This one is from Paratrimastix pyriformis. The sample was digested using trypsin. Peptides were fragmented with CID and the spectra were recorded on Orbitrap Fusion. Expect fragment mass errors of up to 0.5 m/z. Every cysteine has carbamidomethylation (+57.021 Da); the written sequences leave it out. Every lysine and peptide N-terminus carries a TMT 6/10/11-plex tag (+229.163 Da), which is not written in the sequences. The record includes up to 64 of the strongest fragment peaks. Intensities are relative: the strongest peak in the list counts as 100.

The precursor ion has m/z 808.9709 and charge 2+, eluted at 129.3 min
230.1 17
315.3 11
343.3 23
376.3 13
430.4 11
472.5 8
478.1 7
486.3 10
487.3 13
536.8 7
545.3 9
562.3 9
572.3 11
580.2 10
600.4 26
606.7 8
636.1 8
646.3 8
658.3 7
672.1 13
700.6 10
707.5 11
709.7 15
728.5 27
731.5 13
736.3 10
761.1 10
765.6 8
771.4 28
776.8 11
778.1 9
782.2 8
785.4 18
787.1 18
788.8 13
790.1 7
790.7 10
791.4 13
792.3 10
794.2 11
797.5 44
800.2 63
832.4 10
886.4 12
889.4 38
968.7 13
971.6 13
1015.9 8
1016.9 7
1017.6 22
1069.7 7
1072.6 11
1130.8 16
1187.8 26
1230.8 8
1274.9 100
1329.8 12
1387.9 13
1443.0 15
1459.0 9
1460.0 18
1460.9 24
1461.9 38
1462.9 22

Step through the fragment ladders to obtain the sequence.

Precursor m/z = 808.9709, charge = 2+, neutral mass = 1615.927 Da.

The y-ion series, read from the C-terminus, with a start of 19.018 (water plus a proton):
y 545.3: +526.3 = an unread stretch
y 646.3: +101.0 = T
y 832.4: +186.1 = W
y 889.4: +57.0 = G
y 1017.6: +128.2 = Q
y 1130.8: +113.2 = L/I
y 1187.8: +57.0 = G
y 1274.9: +87.1 = S
Step from the last y ion to MH+: 342.0 = L/I with the terminal +229.16

b-ion series, N-terminus onward, starting at 1.007 (a proton):
b1 343.3: +342.3 = L/I with the terminal +229.16
b2 430.4: +87.1 = S
b3 487.3: +56.9 = G
b4 600.4: +113.1 = L/I
b5 728.5: +128.1 = Q
b6 785.4: +56.9 = G
b7 971.6: +186.2 = W
b8 1072.6: +101.0 = T
b10 1230.8: +158.2 = a gap that may be A + S, or G + T (this step gives no order)
b11 1329.8: +99.0 = V
b12 1443.0: +113.2 = L/I
MH+ less water exceeds the last b ion by 155.9, corresponding to R

These steps get as far as LSGLQGWT{158.2}VLR, leaving the gaps open. I and L are not distinguished.

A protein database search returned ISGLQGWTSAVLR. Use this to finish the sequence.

The gap of 158.2 is SA, calculated 158.069.
The peptide's calculated mass is 1615.925 Da.

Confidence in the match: high, 99%
Fragment matches: 315.3 [a1] | 343.3 [b1] | 430.4 [b2] | 487.3 [b3] | 545.3 [y5] | 572.3 [a4] | 600.4 [b4] | 646.3 [y6] | 700.6 [a5] | 728.5 [b5] | 785.4 [b6] | 800.2 [precursor-H2O++] | 832.4 [y7] | 889.4 [y8] | 971.6 [b7] | 1017.6 [y9] | 1072.6 [b8] | 1130.8 [y10] | 1187.8 [y11] | 1230.8 [b10] | 1274.9 [y12] | 1329.8 [b11] | 1443.0 [b12]